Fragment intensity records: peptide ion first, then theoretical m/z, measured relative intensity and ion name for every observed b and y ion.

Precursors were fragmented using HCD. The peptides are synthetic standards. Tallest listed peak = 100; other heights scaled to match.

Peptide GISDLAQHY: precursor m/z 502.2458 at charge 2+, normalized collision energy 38
171.113	28	b2
182.081	14	y1
258.145	4	b3
319.140	100	y2
373.172	4	b4
447.199	8	y3
518.236	22	y4
631.320	16	y5
746.347	7	y6
833.379	24	y7

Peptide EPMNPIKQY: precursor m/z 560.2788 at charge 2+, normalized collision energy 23
182.081	70	y1
227.103	3	b2
310.140	37	y2
324.689	3	y5^2
358.143	2	b3
381.711	5	y6^2
438.235	48	y3
447.231	10	y7^2
469.742	5	b8^2
472.186	8	b4
495.758	12	y8^2
648.372	100	y5
682.323	5	b6
762.414	17	y6
810.418	12	b7
893.455	7	y7
938.476	5	b8

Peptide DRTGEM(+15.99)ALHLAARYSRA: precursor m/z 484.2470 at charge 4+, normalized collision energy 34
272.135	3	b2
280.127	3	b5^2
333.188	2	y3
348.861	26	y9^3
353.645	11	b6^2
362.198	3	y6^2
373.183	2	b3
386.556	6	y10^3
389.163	3	b7^2
397.717	12	y7^2
410.235	4	y11^3
430.204	6	b4
454.259	47	y8^2
459.247	3	y12^3
480.246	6	b13^3
496.251	4	y4
522.789	100	y9^2
554.951	2	y15^3
559.247	25	b5
579.331	31	y10^2
614.849	18	y11^2
890.404	3	b8

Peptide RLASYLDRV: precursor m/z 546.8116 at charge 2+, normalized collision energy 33
118.086	6	y1
270.192	3	b2
274.187	74	y2
341.230	5	b3
389.214	3	y3
428.262	9	b4
488.272	40	b8^2
591.325	36	b5
665.362	4	y5
704.409	28	b6
752.394	10	y6
819.436	100	b7
823.431	27	y7
936.515	26	y8

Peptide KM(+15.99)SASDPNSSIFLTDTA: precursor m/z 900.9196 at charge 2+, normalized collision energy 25
191.103	54	y2
276.138	12	b2
306.130	19	y3
363.170	7	b3
407.177	49	y4
434.207	18	b4
467.700	4	b9^2
511.216	7	b10^2
520.261	42	y5
521.239	15	b5
567.758	22	b11^2
636.266	98	b6
641.293	75	b12^2
667.330	49	y6
697.835	78	b13^2
748.359	64	b14^2
780.414	13	y7
805.872	34	b15^2
847.361	33	b8
856.396	98	b16^2
934.393	17	b9
1021.425	18	b10
1134.510	100	b11
1165.573	20	y11
1281.578	51	b12
1394.662	41	b13
1495.710	6	b14

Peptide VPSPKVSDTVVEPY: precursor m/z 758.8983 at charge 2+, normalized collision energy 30
182.081	13	y1
197.128	2	b2
279.134	100	y2
408.177	3	y3
456.245	3	b9^2
505.779	4	b10^2
509.308	2	b5
555.314	1	b11^2
608.377	3	b6
619.835	2	b12^2
695.409	2	b7
810.436	2	b8
911.483	7	b9
1010.552	16	b10
1109.620	11	b11
1238.663	29	b12

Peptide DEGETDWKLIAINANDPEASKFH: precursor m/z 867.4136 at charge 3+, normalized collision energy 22
156.077	25	y1
408.206	100	y7^2
815.405	50	y7

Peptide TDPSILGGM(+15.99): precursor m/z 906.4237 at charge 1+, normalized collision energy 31
166.053	19	y1
217.082	8	b2
223.075	28	y2
280.096	38	y3
393.180	100	y4
401.167	20	b4
506.264	15	y5
514.251	43	b5
627.335	50	b6
684.356	15	b7
690.349	78	y7

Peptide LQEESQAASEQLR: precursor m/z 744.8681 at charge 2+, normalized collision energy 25
175.119	10	y1
242.150	68	b2
288.203	4	y2
371.193	21	b3
416.262	11	y3
500.235	14	b4
545.304	11	y4
587.267	4	b5
624.297	7	y11^2
632.336	44	y5
688.326	13	y12^2
703.373	48	y6
715.326	6	b6
774.410	48	y7
786.363	9	b7
857.400	10	b8
902.469	19	y8
944.432	3	b9
989.501	46	y9
1118.544	35	y10
1201.533	2	b11
1247.586	100	y11
1314.617	2	b12

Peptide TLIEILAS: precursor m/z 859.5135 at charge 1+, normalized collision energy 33
215.139	56	b2
328.223	42	b3
457.266	100	b4
570.350	43	b5
683.434	6	b6

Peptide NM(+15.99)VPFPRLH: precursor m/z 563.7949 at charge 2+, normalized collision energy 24
156.077	16	y1
262.086	61	b2
269.161	2	y2
361.154	37	b3
383.722	3	y6^2
425.262	1	y3
433.256	2	y7^2
506.773	3	y8^2
522.315	8	y4
605.275	3	b5
669.383	3	y5
766.436	100	y6
865.504	15	y7
971.513	5	b8

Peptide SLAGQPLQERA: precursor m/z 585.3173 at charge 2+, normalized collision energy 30
201.123	35	b2
246.156	6	y2
272.160	14	b3
329.182	5	b4
357.201	13	y6^2
375.199	5	y3
457.241	7	b5
485.259	4	y9^2
503.257	6	y4
616.341	6	y5
713.394	100	y6
841.453	5	y7
898.474	28	y8
969.511	28	y9